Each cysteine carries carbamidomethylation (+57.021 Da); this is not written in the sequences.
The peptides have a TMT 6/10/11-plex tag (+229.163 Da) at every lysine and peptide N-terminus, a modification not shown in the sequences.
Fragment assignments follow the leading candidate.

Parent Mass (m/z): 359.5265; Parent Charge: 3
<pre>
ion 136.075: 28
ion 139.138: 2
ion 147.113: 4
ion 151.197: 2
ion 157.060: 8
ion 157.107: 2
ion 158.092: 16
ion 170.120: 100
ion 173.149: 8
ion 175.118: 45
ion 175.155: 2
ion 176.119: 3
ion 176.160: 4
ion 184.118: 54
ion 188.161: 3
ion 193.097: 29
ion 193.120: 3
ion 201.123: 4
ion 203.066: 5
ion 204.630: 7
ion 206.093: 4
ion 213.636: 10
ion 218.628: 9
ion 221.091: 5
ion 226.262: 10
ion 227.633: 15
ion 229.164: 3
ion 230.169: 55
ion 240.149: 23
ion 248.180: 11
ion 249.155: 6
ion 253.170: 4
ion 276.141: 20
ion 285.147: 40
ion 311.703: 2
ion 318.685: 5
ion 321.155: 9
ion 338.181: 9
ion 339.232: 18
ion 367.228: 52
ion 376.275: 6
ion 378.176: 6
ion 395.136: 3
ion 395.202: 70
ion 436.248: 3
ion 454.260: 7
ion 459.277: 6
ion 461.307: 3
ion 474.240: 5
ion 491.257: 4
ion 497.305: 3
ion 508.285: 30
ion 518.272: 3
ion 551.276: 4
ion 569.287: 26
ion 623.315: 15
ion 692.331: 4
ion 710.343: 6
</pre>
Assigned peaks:
| m/z | ion |
|---|---|
| 175.118 | y1 +R |
| 338.181 | y2 +Y |
| 395.202 | y3 +G |
| 508.285 | y4 +L |
| 623.315 | y5 +D |
| 710.343 | y6 +S |
| 367.228 | b1 +H |
| 184.118 | b1(2+) |
| 454.260 | b2 +S |
| 227.633 | b2(2+) |
| 569.287 | b3 +D |
| 285.147 | b3(2+) |
| 157.107 | y1-H2O |
| 158.092 | y1-NH3 |
| 321.155 | y2-NH3 |
| 378.176 | y3-NH3 |
| 491.257 | y4-NH3 |
| 692.331 | y6-H2O |
| 436.248 | b2-H2O |
| 218.628 | b2-H2O(2+) |
| 551.276 | b3-H2O |
| 276.141 | b3-H2O(2+) |
| 339.232 | a1 |
| 193.097 | GY-CO internal |
| 203.066 | SD internal |
| 221.091 | GY internal |
| 136.075 | immonium Y |
| 230.169 | whole tag |
Possible identities: {"HSDLGYR": "high", "HSDIGYR": "very low"}
Leucine and isoleucine cannot be told apart here.
Elemental formula: C44[13C]4H74N13[15N]O14
Calculated monoisotopic mass: 1075.5613 Da
Intensity explained: 69%
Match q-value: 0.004
Specificity: one end was not made by the enzyme

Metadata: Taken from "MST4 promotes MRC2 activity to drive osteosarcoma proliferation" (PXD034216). The origin of the sample is Homo sapiens. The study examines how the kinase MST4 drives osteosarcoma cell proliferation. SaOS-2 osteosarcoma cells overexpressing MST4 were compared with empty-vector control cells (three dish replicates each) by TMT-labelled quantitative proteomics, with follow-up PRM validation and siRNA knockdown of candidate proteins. Enzyme used for proteolysis: trypsin. Tandem mass spectra were obtained on Orbitrap Fusion by means of HCD fragmentation.